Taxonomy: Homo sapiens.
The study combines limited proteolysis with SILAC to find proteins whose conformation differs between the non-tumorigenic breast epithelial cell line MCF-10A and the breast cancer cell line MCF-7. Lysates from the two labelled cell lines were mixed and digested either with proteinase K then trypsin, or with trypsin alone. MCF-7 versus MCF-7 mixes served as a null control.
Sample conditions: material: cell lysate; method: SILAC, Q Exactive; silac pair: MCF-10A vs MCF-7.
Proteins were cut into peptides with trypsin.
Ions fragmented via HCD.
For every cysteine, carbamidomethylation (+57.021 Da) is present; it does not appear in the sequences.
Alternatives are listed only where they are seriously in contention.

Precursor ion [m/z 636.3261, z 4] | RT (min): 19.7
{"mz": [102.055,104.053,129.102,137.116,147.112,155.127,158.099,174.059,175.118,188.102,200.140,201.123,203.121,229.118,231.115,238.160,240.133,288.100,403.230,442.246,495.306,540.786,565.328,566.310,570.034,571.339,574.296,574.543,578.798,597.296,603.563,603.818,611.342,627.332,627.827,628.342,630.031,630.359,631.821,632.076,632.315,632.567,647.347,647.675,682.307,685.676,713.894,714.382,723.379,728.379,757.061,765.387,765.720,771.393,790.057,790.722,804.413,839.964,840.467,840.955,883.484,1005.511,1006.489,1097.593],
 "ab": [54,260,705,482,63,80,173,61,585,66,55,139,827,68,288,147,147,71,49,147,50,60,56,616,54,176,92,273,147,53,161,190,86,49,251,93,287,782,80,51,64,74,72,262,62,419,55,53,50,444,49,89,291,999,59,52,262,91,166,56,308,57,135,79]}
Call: MVEKDQDGGRKLTPQGQRDLDR
Reliability: 90%
Calculated mass: 2541.2718 Da | Error: +1.4 ppm | Cleavages seen: 9 of 21 | Protein: Small ribosomal subunit protein eS19 (RPS19, P39019) | Residues whose order the peaks leave open: Q6-D7, G8-R10, K11-D19, L20-D21
Assigned peaks:
771.393 y20^3
203.121 a2
566.310 y15^3
175.118 y1
728.379 y19^3
685.676 y18^3
231.115 b2
804.413 y21^3
104.053 imm. M
603.818 y21^4 13C
840.467 y15-H2O^2 13C
603.563 y21^4
578.798 y20^4
201.123 VE-CO internal
839.964 y15-H2O^2
631.821 precursor-H2O^4
647.347 y17^3
229.118 VE internal
790.057 b21^3
713.894 y12^2
102.055 imm. E
632.076 precursor-NH3^4
403.230 y3